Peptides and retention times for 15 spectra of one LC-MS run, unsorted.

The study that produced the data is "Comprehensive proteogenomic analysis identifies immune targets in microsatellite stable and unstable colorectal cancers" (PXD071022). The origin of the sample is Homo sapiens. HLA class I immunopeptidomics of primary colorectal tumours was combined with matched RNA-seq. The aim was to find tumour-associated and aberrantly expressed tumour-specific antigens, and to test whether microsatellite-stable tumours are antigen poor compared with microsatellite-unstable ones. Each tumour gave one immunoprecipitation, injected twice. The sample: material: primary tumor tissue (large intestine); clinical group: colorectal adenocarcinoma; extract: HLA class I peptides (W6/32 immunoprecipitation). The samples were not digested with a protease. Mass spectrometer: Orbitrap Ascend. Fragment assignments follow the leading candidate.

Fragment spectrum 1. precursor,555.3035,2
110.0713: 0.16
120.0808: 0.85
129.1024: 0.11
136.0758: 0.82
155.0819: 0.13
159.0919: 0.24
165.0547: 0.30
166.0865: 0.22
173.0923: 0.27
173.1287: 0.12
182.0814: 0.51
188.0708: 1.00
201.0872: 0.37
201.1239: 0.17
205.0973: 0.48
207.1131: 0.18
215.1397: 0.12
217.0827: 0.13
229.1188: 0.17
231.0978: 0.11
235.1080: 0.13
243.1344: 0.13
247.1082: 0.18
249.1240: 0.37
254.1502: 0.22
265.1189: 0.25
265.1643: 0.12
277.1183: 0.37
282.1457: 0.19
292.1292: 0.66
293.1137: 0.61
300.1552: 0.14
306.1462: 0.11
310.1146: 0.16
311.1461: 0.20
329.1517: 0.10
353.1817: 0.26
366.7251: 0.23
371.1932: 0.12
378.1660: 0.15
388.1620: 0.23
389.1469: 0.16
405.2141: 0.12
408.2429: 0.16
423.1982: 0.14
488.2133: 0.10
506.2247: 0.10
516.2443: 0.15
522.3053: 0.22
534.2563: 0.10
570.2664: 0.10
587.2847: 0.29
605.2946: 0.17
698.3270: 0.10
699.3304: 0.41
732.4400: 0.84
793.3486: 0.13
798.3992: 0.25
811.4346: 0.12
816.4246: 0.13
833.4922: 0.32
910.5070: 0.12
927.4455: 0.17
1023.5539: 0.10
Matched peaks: 182.0814 = y(1) +Y | 522.3053 = y(4) +LAR | 732.4400 = y(6) +PI | 366.7251 = y(6)++ | 833.4922 = y(7) +T | 277.1183 = b(2) +FE | 378.1660 = b(3) +T | 408.2429 = y(7)-H2O++ | 910.5070 = b(8)-H2O | 249.1240 = a(2) | 120.0808 = F immonium | 136.0758 = Y immonium
Peptide call: FETPILARY (confidence 0.99)
Likely co-fragmented peptide: EAVAYAVNSW (2+), giving 201.0872 = b(2) | 205.0973 = y(1) | 292.1292 = y(2) | 300.1552 = b(3) | 371.1932 = b(4) | 534.2563 = b(5) | 605.2946 = b(6)
tR = 84.5 min

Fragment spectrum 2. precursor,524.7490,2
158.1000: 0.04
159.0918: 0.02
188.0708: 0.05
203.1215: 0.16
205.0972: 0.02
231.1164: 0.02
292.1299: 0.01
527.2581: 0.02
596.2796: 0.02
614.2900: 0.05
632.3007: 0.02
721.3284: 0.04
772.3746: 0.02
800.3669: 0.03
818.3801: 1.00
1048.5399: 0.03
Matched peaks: 205.0972 = y(1) +W | 292.1299 = y(2) +S | 721.3284 = y(6) | 818.3801 = y(7) +P | 231.1164 = b(2) +MV | 800.3669 = y(7)-H2O | 203.1215 = a(2) | 527.2581 = internal PGRSE | 614.2900 = internal PGRSES | 159.0918 = W immonium
Peptide call: MVPGRSESW (confidence 0.99)
tR = 50.4 min

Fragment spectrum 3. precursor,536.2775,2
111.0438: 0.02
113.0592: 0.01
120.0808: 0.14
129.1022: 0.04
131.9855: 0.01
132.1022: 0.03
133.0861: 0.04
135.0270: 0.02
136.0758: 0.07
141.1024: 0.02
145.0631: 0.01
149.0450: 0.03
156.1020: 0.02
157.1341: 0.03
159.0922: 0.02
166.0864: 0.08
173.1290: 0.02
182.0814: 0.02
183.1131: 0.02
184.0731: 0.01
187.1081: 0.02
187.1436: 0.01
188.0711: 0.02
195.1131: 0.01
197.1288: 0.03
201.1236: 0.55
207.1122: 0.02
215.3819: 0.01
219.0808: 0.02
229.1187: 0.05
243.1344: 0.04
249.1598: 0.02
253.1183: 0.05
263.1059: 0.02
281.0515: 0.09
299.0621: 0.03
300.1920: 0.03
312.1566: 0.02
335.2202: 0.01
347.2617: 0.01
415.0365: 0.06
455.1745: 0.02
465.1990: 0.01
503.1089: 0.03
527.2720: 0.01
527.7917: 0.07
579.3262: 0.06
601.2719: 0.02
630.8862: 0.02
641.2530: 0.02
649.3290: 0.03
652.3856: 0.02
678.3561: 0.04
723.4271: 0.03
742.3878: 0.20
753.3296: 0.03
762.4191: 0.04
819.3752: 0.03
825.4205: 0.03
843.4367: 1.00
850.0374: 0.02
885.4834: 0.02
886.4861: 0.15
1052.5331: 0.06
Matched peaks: 166.0864 = y(1) +F | 253.1183 = y(2) +S | 579.3262 = y(5) +RIG | 742.3878 = y(6) +Y | 843.4367 = y(7) +T | 229.1187 = b(2) +DI | 649.3290 = b(5) +TYR | 762.4191 = b(6) +I | 825.4205 = y(7)-H2O | 312.1566 = b(3)-H2O | 201.1236 = a(2) | 527.2720 = p-H2O++ | 120.0808 = F immonium | 136.0758 = Y immonium
Peptide call: DITYRIGSF (confidence 0.99)
tR = 86.9 min

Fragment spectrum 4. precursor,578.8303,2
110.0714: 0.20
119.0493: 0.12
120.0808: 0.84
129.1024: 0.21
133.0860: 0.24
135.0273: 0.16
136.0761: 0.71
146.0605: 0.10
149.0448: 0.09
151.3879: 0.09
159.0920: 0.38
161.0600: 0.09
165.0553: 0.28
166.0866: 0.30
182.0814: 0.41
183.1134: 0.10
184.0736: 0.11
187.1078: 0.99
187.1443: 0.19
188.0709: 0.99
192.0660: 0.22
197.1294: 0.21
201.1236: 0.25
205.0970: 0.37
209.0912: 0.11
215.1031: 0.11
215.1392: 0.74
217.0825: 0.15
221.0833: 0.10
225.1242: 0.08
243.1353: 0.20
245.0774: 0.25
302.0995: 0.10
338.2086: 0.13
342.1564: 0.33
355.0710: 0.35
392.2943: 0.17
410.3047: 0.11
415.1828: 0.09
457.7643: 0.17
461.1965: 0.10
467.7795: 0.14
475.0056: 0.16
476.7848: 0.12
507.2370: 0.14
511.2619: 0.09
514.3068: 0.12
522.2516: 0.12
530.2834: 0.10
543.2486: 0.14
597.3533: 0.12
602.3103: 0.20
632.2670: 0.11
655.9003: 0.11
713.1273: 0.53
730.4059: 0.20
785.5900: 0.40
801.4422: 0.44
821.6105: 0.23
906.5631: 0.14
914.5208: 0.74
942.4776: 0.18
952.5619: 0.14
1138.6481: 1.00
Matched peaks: 205.0970 = y(1) +W | 342.1564 = y(2) +H | 602.3103 = y(4) +FL | 730.4059 = y(5) +K | 801.4422 = y(6) +A | 914.5208 = y(7) +L | 457.7643 = y(7)++ | 514.3068 = y(8)++ +I | 243.1353 = b(2) +EI | 952.5619 = b(8) | 476.7848 = b(8)++ | 225.1242 = b(2)-H2O | 338.2086 = b(3)-H2O | 467.7795 = b(8)-H2O++ | 215.1392 = a(2) | 110.0714 = H immonium | 120.0808 = F immonium | 159.0920 = W immonium
Peptide call: EILAKFLHW (confidence 0.99)
tR = 109.3 min

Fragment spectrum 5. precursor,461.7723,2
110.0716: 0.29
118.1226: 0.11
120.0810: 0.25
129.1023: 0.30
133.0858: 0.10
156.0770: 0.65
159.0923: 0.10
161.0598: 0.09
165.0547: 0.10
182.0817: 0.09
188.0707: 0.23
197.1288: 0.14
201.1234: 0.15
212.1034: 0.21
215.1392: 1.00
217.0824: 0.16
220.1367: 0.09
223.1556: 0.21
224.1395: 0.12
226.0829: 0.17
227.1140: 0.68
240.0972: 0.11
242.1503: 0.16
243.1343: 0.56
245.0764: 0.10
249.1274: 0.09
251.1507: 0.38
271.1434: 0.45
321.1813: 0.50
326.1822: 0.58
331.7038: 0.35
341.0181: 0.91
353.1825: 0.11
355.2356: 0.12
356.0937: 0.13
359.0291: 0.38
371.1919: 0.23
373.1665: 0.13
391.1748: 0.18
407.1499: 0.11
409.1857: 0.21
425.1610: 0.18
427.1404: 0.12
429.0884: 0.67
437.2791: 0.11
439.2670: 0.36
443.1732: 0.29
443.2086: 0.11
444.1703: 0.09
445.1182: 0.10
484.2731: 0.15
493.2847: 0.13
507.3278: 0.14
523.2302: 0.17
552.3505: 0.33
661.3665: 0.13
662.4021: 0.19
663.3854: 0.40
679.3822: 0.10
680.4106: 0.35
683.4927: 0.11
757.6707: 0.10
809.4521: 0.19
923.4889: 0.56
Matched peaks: 156.0770 = y(1) +H | 227.1140 = y(2) +A | 326.1822 = y(3) +V | 439.2670 = y(4) +I | 220.1367 = y(4)++ | 552.3505 = y(5) +L | 680.4106 = y(6) +Q | 809.4521 = y(7) +E | 243.1343 = b(2) +LE | 371.1919 = b(3) +Q | 484.2731 = b(4) +L | 663.3854 = y(6)-NH3 | 353.1825 = b(3)-H2O | 215.1392 = a(2) | 355.2356 = internal QLI | 110.0716 = H immonium
Peptide call: LEQLIVAH (confidence 0.99)
tR = 55.4 min

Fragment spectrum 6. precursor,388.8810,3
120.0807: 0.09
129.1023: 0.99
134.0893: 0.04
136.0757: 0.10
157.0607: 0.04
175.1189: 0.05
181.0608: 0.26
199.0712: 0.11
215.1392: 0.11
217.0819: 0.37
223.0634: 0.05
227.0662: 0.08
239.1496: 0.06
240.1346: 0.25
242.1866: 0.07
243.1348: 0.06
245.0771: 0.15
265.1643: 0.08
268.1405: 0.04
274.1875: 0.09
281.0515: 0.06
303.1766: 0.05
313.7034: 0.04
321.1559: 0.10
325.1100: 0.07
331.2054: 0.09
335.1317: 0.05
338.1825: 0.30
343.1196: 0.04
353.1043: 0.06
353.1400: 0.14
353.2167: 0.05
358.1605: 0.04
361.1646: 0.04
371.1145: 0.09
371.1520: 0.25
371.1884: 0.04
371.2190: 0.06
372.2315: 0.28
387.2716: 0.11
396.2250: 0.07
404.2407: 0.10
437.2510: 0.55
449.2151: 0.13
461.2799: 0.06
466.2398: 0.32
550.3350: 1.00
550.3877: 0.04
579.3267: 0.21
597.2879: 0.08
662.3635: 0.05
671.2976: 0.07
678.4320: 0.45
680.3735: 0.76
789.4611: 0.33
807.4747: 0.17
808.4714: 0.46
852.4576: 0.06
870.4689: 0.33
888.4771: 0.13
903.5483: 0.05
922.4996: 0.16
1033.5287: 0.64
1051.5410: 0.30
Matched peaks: 338.1825 = y(2) +RY | 437.2510 = y(3) +V | 550.3350 = y(4) +L | 678.4320 = y(5) +K | 807.4747 = y(6) +E | 404.2407 = y(6)++ | 922.4996 = y(7) +D | 1051.5410 = y(8) +E | 243.1348 = b(2) +IE | 358.1605 = b(3) +D | 321.1559 = y(2)-NH3 | 331.2054 = y(5)-NH3++ | 789.4611 = y(6)-H2O | 1033.5287 = y(8)-H2O | 597.2879 = b(5)-H2O | 215.1392 = a(2) | 136.0757 = Y immonium
Peptide call: IEDEKLVRY (confidence 0.99)
Likely co-fragmented peptide: DEIKTLQRY (3+), giving 245.0771 = b(2) | 466.2398 = y(3) | 579.3267 = y(4) | 680.3735 = y(5) | 808.4714 = y(6)
tR = 48.4 min

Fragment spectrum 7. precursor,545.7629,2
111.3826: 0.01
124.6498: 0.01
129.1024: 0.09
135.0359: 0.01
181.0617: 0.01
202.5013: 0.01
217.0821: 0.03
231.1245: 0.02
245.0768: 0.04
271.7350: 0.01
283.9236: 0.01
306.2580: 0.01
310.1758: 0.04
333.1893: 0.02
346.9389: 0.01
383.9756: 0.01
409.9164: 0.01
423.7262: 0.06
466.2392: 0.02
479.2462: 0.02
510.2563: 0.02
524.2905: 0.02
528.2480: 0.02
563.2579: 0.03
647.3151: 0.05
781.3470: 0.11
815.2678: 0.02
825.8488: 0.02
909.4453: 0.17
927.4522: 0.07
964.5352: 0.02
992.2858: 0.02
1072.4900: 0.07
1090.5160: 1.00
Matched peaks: 310.1758 = y(2) +KY | 510.2563 = y(4) +AE | 647.3151 = y(5) +H | 423.7262 = y(7)++ +AK | 245.0768 = b(2) +DE | 781.3470 = b(7) | 909.4453 = b(8) +K | 479.2462 = y(8)-H2O++ | 563.2579 = b(5)-H2O | 217.0821 = a(2) | 1090.5160 = p | 466.2392 = internal EAKH
Peptide call: DEAKHAEKY (confidence 0.99)
tR = 10.7 min

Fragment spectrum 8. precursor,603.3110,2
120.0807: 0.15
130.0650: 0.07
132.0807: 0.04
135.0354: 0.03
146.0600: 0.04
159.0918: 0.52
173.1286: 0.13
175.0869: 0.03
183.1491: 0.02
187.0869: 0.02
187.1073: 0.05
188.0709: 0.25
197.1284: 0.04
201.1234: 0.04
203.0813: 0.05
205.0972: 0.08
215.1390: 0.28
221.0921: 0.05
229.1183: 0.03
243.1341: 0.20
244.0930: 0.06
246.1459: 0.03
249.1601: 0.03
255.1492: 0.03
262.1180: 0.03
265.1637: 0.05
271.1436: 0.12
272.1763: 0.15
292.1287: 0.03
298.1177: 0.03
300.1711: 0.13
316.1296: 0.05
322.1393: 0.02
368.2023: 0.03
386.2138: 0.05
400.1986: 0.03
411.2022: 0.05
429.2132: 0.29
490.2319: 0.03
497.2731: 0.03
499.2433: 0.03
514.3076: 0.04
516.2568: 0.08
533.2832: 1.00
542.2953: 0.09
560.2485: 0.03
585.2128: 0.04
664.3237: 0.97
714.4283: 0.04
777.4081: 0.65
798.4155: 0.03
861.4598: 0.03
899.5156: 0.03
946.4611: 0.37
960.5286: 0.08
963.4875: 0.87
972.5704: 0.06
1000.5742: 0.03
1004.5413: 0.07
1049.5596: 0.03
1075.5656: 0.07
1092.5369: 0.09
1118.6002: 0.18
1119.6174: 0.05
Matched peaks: 533.2832 = y(4) | 664.3237 = y(5) +M | 777.4081 = y(6) +L | 963.4875 = y(7) +W | 1092.5369 = y(8) +E | 243.1341 = b(2) +LE | 429.2132 = b(3) +W | 542.2953 = b(4) +L | 516.2568 = y(4)-NH3 | 946.4611 = y(7)-NH3 | 411.2022 = b(3)-H2O | 215.1390 = a(2) | 272.1763 = internal WL-CO | 298.1177 = internal EW-H2O | 300.1711 = internal WL | 316.1296 = internal EW | 368.2023 = internal PNR | 499.2433 = internal MPNR | 120.0807 = F immonium | 159.0918 = W immonium
Peptide call: LEWLMPNRF (confidence 0.99)
tR = 110.5 min

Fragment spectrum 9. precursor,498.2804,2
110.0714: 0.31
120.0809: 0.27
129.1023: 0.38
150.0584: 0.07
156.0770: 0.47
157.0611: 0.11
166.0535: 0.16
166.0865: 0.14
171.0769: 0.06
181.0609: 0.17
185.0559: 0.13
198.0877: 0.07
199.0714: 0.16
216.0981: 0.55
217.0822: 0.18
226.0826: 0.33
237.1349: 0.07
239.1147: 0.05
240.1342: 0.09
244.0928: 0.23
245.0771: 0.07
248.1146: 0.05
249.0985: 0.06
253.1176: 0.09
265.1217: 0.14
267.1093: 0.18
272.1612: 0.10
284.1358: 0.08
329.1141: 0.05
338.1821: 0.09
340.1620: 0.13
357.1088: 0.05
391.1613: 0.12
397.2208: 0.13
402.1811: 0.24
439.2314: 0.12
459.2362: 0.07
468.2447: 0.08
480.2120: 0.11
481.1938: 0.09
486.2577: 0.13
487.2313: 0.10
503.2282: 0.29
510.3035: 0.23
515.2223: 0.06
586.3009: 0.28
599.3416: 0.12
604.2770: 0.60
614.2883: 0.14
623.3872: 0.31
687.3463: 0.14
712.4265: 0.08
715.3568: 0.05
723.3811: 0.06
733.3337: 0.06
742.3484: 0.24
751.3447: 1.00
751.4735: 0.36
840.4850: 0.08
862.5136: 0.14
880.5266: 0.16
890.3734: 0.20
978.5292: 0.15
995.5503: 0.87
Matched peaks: 156.0770 = y(1) +H | 284.1358 = y(2) +Q | 397.2208 = y(3) +I | 510.3035 = y(4) +L | 623.3872 = y(5) +I | 880.5266 = y(7) +EK | 245.0771 = b(2) +DE | 486.2577 = b(4) +KI | 599.3416 = b(5) +L | 712.4265 = b(6) +I | 840.4850 = b(7) +Q | 267.1093 = y(2)-NH3 | 862.5136 = y(7)-H2O | 468.2447 = b(4)-H2O | 217.0822 = a(2) | 995.5503 = p | 110.0714 = H immonium
Peptide call: DEKILIQH (confidence 0.99)
Likely co-fragmented peptide: NEFTTHVM(ox) (2+), giving 166.0535 = y(1) | 244.0928 = b(2) | 265.1217 = y(2) | 391.1613 = b(3) | 402.1811 = y(3) | 503.2282 = y(4) | 604.2770 = y(5) | 751.3447 = y(6)
tR = 38.5 min

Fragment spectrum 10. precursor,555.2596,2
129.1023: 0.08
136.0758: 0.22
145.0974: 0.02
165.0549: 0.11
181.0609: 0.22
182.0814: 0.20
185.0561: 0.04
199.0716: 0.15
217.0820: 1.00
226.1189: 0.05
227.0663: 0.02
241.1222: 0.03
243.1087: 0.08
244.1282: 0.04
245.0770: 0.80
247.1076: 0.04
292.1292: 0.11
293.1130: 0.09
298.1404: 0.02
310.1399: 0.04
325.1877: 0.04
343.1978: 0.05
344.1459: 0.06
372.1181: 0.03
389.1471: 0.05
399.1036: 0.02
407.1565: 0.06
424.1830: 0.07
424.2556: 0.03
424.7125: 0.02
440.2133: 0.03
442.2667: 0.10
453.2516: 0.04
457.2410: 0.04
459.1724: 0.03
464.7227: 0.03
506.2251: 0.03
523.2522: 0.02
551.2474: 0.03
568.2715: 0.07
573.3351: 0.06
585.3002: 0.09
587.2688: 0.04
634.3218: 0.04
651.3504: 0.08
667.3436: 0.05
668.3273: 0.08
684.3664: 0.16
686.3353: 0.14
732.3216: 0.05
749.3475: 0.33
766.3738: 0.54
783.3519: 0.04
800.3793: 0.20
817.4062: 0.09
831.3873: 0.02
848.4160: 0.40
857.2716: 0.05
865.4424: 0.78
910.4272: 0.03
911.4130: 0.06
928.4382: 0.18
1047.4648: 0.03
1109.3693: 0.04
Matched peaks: 182.0814 = y(1) +Y | 310.1399 = y(2) +Q | 424.1830 = y(3) +N | 523.2522 = y(4) +V | 651.3504 = y(5) +K | 766.3738 = y(6) +D | 865.4424 = y(7) +V | 245.0770 = b(2) +DE | 344.1459 = b(3) +V | 459.1724 = b(4) +D | 587.2688 = b(5) +K | 686.3353 = b(6) +V | 800.3793 = b(7) +N | 928.4382 = b(8) +Q | 464.7227 = b(8)++ | 292.1292 = y(2)-H2O | 293.1130 = y(2)-NH3 | 407.1565 = y(3)-NH3 | 506.2251 = y(4)-NH3 | 634.3218 = y(5)-NH3 | 749.3475 = y(6)-NH3 | 848.4160 = y(7)-NH3 | 424.7125 = y(7)-NH3++ | 227.0663 = b(2)-H2O | 668.3273 = b(6)-H2O | 783.3519 = b(7)-NH3 | 910.4272 = b(8)-H2O | 911.4130 = b(8)-NH3 | 217.0820 = a(2) | 243.1087 = internal NQ | 244.1282 = internal DK | 343.1978 = internal VDK | 442.2667 = internal VDKV | 457.2410 = internal DKVN | 136.0758 = Y immonium
Peptide call: DEVDKVNQY (confidence 0.99)
tR = 36.6 min

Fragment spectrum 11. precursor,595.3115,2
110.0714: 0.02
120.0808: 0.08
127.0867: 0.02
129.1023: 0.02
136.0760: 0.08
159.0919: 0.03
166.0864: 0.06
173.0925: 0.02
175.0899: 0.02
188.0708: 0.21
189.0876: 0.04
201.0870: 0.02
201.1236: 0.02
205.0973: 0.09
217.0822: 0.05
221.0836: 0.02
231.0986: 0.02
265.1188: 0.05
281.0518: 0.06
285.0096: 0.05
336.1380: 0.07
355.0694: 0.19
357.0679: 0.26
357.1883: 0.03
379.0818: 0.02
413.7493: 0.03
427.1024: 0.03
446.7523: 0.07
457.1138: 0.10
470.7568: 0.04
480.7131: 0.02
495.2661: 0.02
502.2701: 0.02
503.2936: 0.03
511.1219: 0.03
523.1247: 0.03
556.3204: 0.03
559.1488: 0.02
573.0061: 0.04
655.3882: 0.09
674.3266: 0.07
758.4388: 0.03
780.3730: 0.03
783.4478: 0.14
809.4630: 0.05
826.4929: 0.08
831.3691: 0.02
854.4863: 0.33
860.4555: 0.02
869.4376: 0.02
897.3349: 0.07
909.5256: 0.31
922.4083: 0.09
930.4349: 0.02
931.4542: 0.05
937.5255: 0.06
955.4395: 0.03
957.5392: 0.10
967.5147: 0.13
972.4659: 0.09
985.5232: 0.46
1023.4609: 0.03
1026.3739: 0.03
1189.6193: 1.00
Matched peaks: 205.0973 = y(1) +W | 336.1380 = y(2) +M | 495.2661 = y(8)++ | 201.0870 = b(2) +AE | 357.1883 = b(3) +R | 556.3204 = b(5) +KA | 655.3882 = b(6) +V | 783.4478 = b(7) +Q | 854.4863 = b(8) +A | 985.5232 = b(9) +M | 967.5147 = b(9)-H2O | 173.0925 = a(2) | 826.4929 = a(8) | 1189.6193 = p | 159.0919 = W immonium
Peptide call: AERKAVQAMW (confidence 0.99)
tR = 52.8 min

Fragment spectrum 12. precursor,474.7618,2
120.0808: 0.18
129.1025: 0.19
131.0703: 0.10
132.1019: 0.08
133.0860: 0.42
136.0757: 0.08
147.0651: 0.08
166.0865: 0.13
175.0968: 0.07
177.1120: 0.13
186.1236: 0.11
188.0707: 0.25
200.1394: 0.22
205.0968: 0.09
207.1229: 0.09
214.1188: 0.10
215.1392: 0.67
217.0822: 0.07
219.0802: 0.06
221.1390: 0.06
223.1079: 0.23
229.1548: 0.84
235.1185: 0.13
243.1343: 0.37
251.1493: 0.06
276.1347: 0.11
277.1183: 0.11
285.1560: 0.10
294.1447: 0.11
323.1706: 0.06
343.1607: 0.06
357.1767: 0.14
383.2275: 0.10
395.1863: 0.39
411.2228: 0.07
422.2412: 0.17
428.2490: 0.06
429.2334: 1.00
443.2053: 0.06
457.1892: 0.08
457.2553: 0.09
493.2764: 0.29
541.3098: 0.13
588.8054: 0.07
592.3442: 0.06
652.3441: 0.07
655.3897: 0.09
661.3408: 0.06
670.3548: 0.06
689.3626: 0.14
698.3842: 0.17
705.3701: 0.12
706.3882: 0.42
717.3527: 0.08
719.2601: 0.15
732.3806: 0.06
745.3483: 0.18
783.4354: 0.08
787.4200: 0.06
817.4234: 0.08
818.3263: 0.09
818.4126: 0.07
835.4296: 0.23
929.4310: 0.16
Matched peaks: 166.0865 = y(1) +F | 294.1447 = y(2) +Q | 422.2412 = y(3) +K | 493.2764 = y(4) +A | 592.3442 = y(5) +V | 706.3882 = y(6) +N | 835.4296 = y(7) +E | 243.1343 = b(2) +IE | 357.1767 = b(3) +N | 783.4354 = b(7) | 276.1347 = y(2)-H2O | 277.1183 = y(2)-NH3 | 689.3626 = y(6)-NH3 | 817.4234 = y(7)-H2O | 215.1392 = a(2) | 285.1560 = internal NVA | 343.1607 = internal ENV | 120.0808 = F immonium
Peptide call: IENVAKQF (confidence 0.98)
tR = 50.5 min

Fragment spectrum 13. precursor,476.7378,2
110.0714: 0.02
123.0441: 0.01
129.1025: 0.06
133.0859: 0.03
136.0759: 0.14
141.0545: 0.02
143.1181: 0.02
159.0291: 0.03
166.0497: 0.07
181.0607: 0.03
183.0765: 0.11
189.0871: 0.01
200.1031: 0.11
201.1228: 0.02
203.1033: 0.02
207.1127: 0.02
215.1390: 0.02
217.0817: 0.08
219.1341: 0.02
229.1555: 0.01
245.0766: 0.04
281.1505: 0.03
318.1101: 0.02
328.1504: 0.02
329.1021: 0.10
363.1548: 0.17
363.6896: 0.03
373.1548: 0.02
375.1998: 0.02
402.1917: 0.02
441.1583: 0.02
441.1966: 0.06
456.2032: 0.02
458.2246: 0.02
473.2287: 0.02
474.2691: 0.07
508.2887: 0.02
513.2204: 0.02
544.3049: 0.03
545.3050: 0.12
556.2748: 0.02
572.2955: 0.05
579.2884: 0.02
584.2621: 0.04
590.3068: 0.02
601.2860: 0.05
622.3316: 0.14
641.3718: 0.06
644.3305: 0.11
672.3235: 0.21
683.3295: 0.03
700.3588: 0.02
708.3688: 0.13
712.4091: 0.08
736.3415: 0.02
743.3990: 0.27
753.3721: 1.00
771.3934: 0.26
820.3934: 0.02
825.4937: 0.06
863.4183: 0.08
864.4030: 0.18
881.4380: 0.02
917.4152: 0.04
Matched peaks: 281.1505 = y(2) +VY | 508.2887 = y(4) +RA | 622.3316 = y(5) +N | 753.3721 = y(6) +M | 881.4380 = y(7) +Q | 200.1031 = b(2) +AQ | 601.2860 = b(5) +MNR | 672.3235 = b(6) +A | 771.3934 = b(7) +V | 736.3415 = y(6)-NH3 | 864.4030 = y(7)-NH3 | 183.0765 = b(2)-NH3 | 584.2621 = b(5)-NH3 | 328.1504 = b(6)-NH3++ | 644.3305 = a(6) | 743.3990 = a(7) | 402.1917 = internal MNR | 473.2287 = internal MNRA | 136.0759 = Y immonium
Peptide call: AQMNRAVY (confidence 0.99)
tR = 33.3 min

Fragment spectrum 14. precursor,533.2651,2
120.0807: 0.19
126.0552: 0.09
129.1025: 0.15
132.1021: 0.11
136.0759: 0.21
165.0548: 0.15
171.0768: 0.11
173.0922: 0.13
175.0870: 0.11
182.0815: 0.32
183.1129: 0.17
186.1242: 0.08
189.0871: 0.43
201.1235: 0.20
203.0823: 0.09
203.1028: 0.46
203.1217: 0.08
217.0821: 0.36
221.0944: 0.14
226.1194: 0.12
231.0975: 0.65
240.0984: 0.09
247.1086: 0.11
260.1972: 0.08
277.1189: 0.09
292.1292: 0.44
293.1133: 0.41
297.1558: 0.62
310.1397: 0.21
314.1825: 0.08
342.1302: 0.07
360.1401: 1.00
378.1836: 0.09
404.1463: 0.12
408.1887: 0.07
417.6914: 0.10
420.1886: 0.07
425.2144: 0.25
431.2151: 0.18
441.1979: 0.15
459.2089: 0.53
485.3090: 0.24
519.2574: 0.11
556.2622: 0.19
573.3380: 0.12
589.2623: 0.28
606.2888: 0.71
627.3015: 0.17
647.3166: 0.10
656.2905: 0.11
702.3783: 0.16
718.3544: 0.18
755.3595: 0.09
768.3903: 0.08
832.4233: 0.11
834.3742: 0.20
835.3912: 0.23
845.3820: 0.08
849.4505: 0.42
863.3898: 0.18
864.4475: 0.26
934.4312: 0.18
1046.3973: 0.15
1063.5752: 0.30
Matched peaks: 132.1021 = y(1) +L | 573.3380 = y(5) | 702.3783 = y(6) +E | 849.4505 = y(7) +F | 217.0821 = b(2) +SE | 863.3898 = b(7) | 934.4312 = b(8) +A | 832.4233 = y(7)-NH3 | 845.3820 = b(7)-H2O | 459.2089 = b(8)-NH3++ | 189.0871 = a(2) | 835.3912 = a(7) | 519.2574 = internal FENK | 120.0807 = F immonium
Peptide call: SEFENKQAL (confidence 0.99)
Likely co-fragmented peptide: TEEVPAQQY (2+), giving 182.0815 = y(1) | 231.0975 = b(2) | 310.1397 = y(2) | 360.1401 = b(3) | 556.2622 = b(5) | 606.2888 = y(5) | 627.3015 = b(6) | 755.3595 = b(7)
tR = 41.9 min

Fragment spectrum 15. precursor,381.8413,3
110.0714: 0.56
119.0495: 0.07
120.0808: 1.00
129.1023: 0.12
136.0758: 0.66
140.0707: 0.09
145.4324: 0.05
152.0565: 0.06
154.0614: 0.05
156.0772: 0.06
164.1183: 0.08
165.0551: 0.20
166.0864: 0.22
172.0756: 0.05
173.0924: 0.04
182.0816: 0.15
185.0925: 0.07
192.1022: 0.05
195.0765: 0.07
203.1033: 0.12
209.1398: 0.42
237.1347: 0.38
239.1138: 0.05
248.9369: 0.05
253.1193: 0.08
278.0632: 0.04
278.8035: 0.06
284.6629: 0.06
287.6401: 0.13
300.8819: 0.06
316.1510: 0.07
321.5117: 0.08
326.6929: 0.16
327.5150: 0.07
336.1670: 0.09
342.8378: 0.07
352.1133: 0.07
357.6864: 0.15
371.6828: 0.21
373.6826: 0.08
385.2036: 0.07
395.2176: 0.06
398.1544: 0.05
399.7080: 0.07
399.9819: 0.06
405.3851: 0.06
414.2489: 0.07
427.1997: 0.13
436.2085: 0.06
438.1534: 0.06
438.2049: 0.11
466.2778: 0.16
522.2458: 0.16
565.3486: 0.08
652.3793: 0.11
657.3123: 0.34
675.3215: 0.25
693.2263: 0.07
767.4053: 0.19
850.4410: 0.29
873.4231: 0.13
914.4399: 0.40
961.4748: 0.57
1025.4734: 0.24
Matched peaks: 182.0816 = y(1) +Y | 398.1544 = y(3) +ES | 237.1347 = b(2) +HV | 287.6401 = b(5)++ +AEH | 675.3215 = b(6) +T | 373.6826 = b(7)++ +A | 438.2049 = b(8)++ +E | 657.3123 = b(6)-H2O | 209.1398 = a(2) | 110.0714 = H immonium | 136.0758 = Y immonium
Peptide call: HVAEHTAESY (confidence 0.99)
Likely co-fragmented peptide: TEM(ox)DSVKRY (3+), giving 466.2778 = y(3) | 565.3486 = y(4) | 652.3793 = y(5) | 767.4053 = y(6) | 914.4399 = y(7)
tR = 18.6 min